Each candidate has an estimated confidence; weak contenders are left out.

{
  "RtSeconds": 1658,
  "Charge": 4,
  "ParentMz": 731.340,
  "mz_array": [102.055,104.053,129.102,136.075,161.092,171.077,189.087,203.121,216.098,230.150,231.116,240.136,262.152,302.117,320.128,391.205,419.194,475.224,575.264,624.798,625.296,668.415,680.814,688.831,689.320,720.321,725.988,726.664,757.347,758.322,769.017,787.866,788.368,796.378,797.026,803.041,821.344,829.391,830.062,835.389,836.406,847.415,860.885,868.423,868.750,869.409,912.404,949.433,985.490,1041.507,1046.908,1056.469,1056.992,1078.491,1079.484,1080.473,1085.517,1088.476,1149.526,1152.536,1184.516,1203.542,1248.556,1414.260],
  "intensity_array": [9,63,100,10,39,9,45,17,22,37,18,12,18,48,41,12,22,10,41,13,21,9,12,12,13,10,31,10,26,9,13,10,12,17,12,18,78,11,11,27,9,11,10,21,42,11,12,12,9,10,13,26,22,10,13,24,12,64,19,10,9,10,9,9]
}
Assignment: TSMVVTKPDDQEQSQVAEKPM[Oxidation]EGESR - very high
PTMs: oxidation on M21; Elemental formula: C118H196N34O48S2; Intensity explained: 65%; Source protein: Inter-alpha-trypsin inhibitor heavy chain H4 (ITIH4, Q14624); Residues: 589-614; Organism: Homo sapiens; Observed mass: 2921.331 Da; Stretches of unproven order: T1-S2, V5-T6, P8-Q11, Q13-S14, P20-E24, S25-R26
Peak annotations:
| m/z | ion |
|---|---|
| 821.344 | y7 |
| 1088.476 | y19 2+ |
| 104.053 | Imm-M |
| 302.117 | b3-H2O |
| 189.087 | b2 |
| 868.750 | y23 3+ M+1 |
| 575.264 | y10 2+ |
| 320.128 | b3 |
| 161.092 | a2 |
| 230.150 | internal-TK |
| 725.988 | y19 3+ |
| 835.389 | y22 3+ |
| 757.347 | y7-CH4SO |
| 419.194 | b4 |
| 216.098 | y4-NH3 2+ |
| 868.423 | y23 3+ |
| 1149.526 | y10 |
| 262.152 | y2 |
| 231.116 | internal-MV |
| 203.121 | internal-MV-CO |
| 796.378 | y14 2+ |
| 1079.484 | y19-H2O 2+ |
| 624.798 | y11 2+ |
| 688.831 | y12 2+ |
| 788.368 | y14-NH3 2+ M+1 |
| 391.205 | a4 |
| 949.433 | y8 |
| 475.224 | y8 2+ |
| 787.866 | y14-NH3 2+ |
| 1152.536 | y20 2+ |
| 1078.491 | y9 |
| 860.885 | y15 2+ |
| 102.055 | Imm-E |
| 171.077 | b2-H2O |

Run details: The analysed material came from Homo sapiens. Tandem mass spectra were obtained by HCD.